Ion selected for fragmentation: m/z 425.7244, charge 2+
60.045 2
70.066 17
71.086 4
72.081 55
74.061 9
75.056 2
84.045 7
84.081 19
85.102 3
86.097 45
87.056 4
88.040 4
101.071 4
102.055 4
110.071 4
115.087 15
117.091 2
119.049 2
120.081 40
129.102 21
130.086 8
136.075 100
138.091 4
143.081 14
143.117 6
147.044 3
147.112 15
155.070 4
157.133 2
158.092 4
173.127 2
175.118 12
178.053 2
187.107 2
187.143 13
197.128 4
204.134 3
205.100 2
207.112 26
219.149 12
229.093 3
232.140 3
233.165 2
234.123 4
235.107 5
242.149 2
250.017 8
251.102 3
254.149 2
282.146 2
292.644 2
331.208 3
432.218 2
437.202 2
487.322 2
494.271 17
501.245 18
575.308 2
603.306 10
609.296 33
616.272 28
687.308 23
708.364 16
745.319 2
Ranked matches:
#1 AAVDYVGR [firm, 99%]
Modifications: none
Chemical formula: C37H59N11O12
Calculated mass: 849.4345 Da
Share of listed intensity explained: 40%
Species: Flavobacterium johnsoniae
Residues whose order the peaks leave open: none
Explained peaks:
60.045 2 unknown
70.066 17 unknown
71.086 4 unknown
72.081 55 immonium V
74.061 9 unknown
75.056 2 unknown
84.045 7 unknown
84.081 19 unknown
85.102 3 unknown
86.097 45 unknown
87.056 4 unknown
88.040 4 immonium D
101.071 4 unknown
102.055 4 unknown
110.071 4 unknown
115.087 15 a2+
117.091 2 unknown
119.049 2 unknown
120.081 40 unknown
129.102 21 unknown
130.086 8 unknown
136.075 100 immonium Y
138.091 4 unknown
143.081 14 b2+
143.117 6 unknown
147.044 3 unknown
147.112 15 unknown
155.070 4 unknown
157.133 2 unknown
158.092 4 y1-NH3+
173.127 2 unknown
175.118 12 y1+
178.053 2 unknown
187.107 2 unknown
187.143 13 unknown
197.128 4 unknown
204.134 3 unknown
205.100 2 unknown
207.112 26 unknown
219.149 12 unknown
229.093 3 unknown
232.140 3 y2+
233.165 2 unknown
234.123 4 unknown
235.107 5 unknown
242.149 2 b3+
250.017 8 unknown
251.102 3 unknown
254.149 2 unknown
282.146 2 unknown
292.644 2 unknown
331.208 3 y3+
432.218 2 unknown
437.202 2 unknown
487.322 2 unknown
494.271 17 y4+
501.245 18 unknown
575.308 2 unknown
603.306 10 unknown
609.296 33 y5+
616.272 28 unknown
687.308 23 unknown
708.364 16 y6+
745.319 2 unknown

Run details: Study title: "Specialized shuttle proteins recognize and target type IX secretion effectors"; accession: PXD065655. Biological source: Flavobacterium johnsoniae. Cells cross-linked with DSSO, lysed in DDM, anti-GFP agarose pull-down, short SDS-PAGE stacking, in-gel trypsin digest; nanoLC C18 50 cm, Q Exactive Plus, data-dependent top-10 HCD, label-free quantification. Peptides were generated by digestion with trypsin. Measured on Q Exactive Plus. Fragment m/z values are singly charged equivalents where a charge could be assigned, and as recorded otherwise.